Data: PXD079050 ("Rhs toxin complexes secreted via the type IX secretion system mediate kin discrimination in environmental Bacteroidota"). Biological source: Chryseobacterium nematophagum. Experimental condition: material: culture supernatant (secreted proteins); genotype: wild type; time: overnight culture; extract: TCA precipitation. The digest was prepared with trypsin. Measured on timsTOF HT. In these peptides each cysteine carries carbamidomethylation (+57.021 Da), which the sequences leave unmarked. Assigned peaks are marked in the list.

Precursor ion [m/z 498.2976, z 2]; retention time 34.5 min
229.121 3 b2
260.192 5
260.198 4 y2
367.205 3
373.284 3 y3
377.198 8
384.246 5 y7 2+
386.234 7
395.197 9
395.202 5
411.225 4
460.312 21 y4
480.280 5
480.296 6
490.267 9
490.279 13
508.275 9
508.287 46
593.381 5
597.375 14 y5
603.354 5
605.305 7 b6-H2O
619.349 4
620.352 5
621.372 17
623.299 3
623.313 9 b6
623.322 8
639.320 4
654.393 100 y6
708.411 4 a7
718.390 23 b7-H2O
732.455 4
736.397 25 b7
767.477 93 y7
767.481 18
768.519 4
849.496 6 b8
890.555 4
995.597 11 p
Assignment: DLLGHSLIK
Estimated probability: 99%
Alternative assignments: none close
Modified residues: none | Formula: C45H78N12O13 | Calculated monoisotopic mass: 994.5811 Da | Share of listed intensity explained: 61% | Order not fixed by the main ion series: D1-L2